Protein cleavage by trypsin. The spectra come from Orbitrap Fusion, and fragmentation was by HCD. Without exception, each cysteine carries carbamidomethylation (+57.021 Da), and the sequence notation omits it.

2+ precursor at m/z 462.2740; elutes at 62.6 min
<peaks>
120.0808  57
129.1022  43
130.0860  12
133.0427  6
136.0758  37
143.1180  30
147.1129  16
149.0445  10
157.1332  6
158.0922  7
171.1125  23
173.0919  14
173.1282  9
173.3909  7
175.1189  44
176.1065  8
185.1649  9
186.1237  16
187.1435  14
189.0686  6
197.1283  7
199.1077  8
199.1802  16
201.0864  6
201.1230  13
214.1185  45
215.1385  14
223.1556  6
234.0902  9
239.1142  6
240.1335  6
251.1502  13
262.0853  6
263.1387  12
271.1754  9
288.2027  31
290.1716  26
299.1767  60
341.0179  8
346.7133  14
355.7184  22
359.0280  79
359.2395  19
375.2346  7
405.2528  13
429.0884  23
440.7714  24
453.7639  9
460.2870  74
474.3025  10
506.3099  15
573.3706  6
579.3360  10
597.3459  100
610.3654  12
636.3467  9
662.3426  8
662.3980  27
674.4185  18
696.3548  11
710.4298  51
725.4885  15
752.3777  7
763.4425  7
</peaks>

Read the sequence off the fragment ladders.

Taking the precursor at m/z 462.2740 with its charge of 2+, we get a neutral mass of 922.533 Da.

y series, read from the C-terminus, starting from water plus a proton (19.018):
y1 175.1189: +156.1011 = R
y2 288.2027: +113.0838 = L/I
y3 359.2395: +71.0368 = A
y4 460.2870: +101.0475 = T
y5 597.3459: +137.0589 = H
y6 710.4298: +113.0839 = L/I
What remains between the final y ion and the whole peptide (MH+)? 213.11 = a mass that would fit G + R, or N + V

b ions read from the N-terminal end; the starting point is a proton (1.007):
b2 214.1185: +213.1112 = a mass that would fit G + R, or N + V
b? 636.3467: +422.2282 = residues left unassigned
What is left from the last b ion to MH+ less water: 269.18 = a mass that would fit L/I + R

So far the sequence reads [gap 213.1112]LHTALR, with masses in place of the unread parts. Mass does not tell L from I, so L stands for either.

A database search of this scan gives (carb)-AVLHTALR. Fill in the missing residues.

213.1112 Da is (carb)-AV, whose residues add up to 213.111.
The peptide's calculated mass is 922.535 Da.

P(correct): 90%
Fragment matches: 158.0922 (y1-NH3+); 173.0919 (TA internal); 175.1189 (y1+); 186.1237 (a2+); 214.1185 (b2+); 223.1556 (LH-CO internal); 239.1142 (HT internal); 251.1502 (LH internal); 271.1754 (y2-NH3+); 288.2027 (y2+); 290.1716 (y5-H2O++); 299.1767 (y5++); 346.7133 (y6-H2O++); 355.7184 (y6++); 359.2395 (y3+); 405.2528 (y7++); 453.7639 (parent-NH3++); 460.2870 (y4+); 579.3360 (y5-H2O+); 597.3459 (y5+); 636.3467 (b6+); 710.4298 (y6+)